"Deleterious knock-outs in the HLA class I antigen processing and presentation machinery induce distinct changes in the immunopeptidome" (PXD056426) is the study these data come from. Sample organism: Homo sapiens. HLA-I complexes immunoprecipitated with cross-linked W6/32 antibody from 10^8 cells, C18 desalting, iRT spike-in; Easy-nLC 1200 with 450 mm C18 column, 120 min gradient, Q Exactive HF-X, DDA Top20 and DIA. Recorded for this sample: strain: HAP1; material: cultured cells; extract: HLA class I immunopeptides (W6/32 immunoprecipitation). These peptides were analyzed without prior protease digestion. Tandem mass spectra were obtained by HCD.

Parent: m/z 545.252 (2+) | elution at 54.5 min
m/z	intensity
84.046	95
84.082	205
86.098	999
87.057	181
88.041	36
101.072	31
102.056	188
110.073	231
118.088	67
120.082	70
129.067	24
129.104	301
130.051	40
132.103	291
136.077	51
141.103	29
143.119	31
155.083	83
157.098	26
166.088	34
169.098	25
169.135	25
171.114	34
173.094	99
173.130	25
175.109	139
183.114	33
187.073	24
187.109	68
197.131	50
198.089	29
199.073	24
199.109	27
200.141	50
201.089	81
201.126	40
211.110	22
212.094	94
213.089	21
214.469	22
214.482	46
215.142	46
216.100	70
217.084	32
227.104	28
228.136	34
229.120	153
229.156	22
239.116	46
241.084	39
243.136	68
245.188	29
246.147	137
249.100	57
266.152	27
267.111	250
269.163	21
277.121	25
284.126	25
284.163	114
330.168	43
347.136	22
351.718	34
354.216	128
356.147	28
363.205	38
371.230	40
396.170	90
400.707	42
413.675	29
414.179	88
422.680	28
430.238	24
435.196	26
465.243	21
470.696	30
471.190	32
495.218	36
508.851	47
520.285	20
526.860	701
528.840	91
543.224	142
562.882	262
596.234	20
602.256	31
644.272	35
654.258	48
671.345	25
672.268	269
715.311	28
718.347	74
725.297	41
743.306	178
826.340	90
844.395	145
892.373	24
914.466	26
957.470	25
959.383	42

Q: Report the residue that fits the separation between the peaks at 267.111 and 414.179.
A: The peaks are 147.068 apart, matching phenylalanine (F) with residue mass 147.068.

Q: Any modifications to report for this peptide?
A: No.

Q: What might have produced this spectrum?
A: HEFEEATNL
Reliability: confident
Could also be: none found

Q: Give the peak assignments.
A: y1 +L at 132.103; y2 +N at 246.147; b2 +HE at 267.111; b3 +F at 414.179; b4 +E at 543.224; b5 +E at 672.268; b6 +A at 743.306; b7²⁺ +T at 422.680; y2-H2O at 228.136; y2-NH3 at 229.120; y3-NH3 at 330.168; b2-H2O at 249.100; b3-H2O at 396.170; b5-H2O at 654.258; b6-H2O at 725.297; b7-H2O at 826.340; b7-H2O²⁺ at 413.675; b8-H2O²⁺ at 470.696; b8-NH3²⁺ at 471.190; a2 at 239.116; a5 at 644.272; a6 at 715.311; immonium E-H2O at 84.046; immonium L/I at 86.098; immonium N at 87.057; immonium E at 102.056; immonium H at 110.073; immonium F at 120.082

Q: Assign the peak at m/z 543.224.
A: m/z 543.224 = b4; the first 4 residues (HEFE), charge 1+.

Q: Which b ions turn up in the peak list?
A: b2, b3, b4, b5, b6 and b7.